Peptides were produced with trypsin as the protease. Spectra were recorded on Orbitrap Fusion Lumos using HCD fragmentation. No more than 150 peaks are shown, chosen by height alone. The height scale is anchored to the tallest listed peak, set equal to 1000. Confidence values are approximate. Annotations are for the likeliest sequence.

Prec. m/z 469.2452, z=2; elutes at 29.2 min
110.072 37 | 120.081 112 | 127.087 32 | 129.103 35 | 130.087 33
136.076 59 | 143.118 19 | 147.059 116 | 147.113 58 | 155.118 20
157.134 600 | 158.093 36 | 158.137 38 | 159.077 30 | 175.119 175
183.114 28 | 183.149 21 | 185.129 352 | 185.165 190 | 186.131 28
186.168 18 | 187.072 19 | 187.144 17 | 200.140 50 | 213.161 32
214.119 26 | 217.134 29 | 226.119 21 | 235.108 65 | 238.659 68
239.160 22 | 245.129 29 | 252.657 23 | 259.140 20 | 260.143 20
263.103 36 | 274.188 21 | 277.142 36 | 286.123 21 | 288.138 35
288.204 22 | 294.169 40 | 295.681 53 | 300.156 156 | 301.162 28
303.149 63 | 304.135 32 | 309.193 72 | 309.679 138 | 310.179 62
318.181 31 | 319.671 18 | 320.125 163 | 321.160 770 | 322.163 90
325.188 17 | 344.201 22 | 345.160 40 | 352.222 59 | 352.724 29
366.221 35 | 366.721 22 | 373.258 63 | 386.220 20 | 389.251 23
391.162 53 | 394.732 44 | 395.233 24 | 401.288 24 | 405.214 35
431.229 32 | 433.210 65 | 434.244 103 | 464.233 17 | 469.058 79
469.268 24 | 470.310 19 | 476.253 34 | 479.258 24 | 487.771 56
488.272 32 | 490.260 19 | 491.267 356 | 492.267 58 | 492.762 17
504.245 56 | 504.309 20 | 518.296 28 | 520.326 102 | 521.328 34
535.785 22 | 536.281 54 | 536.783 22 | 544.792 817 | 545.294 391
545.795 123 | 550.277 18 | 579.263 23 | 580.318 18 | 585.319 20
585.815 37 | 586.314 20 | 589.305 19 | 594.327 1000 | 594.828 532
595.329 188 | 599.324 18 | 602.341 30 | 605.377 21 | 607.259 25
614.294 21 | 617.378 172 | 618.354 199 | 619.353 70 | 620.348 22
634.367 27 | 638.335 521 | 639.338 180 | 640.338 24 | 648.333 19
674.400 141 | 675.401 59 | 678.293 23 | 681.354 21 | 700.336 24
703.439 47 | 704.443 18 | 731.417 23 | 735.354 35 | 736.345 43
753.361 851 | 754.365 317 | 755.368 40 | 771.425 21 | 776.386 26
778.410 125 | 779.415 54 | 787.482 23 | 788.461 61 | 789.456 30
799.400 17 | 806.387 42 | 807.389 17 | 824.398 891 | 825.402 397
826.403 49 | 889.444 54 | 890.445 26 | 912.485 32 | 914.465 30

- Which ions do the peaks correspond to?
  147.113	y1 +K
321.160	y2 +C[+71.0371]
434.244	y3 +L
491.267	y4 +G
638.335	y5 +F
319.671	y5++
753.361	y6 +D
824.398	y7 +A
185.129	b2 +IA
300.156	b3 +D
504.245	b5 +FG
129.103	y1-H2O
130.087	y1-NH3
303.149	y2-H2O
304.135	y2-NH3
735.354	y6-H2O
806.387	y7-H2O
599.324	b6-H2O
157.134	a2
476.253	a5
159.077	int(AD-CO)
187.072	int(AD)
235.108	int(DF-CO)
260.143	int(LC[+71.0371]-CO)
263.103	int(DF)
288.138	int(LC[+71.0371])
318.181	int(FGL)
320.125	int(DFG)
345.160	int(GLC[+71.0371])
391.162	int(ADFG)
433.210	int(DFGL)
120.081	imm(F)
158.137	a2 isotope
186.131	b2 isotope
301.162	b3 isotope
322.163	y2 isotope
492.267	y4 isotope
639.338	y5 isotope
640.338	y5 2nd isotope
754.365	y6 isotope
755.368	y6 2nd isotope
807.389	y7-H2O isotope
825.402	y7 isotope
826.403	y7 2nd isotope

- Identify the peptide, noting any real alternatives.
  {"IADFGLC[+71.0371]K": 0.90}

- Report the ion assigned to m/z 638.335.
  m/z 638.335: y5, the last 5 residues (FGLCK), charge 1+.

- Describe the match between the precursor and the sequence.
  The calculated m/z comes out at 469.2442, for an error of +2.1 ppm.

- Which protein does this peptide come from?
  Serine/threonine-protein kinase N1 (PKN1, Q16512), residues 756 to 763 (other genes whose proteins hold it: 2).

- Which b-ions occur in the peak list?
  b2, b3 and b5.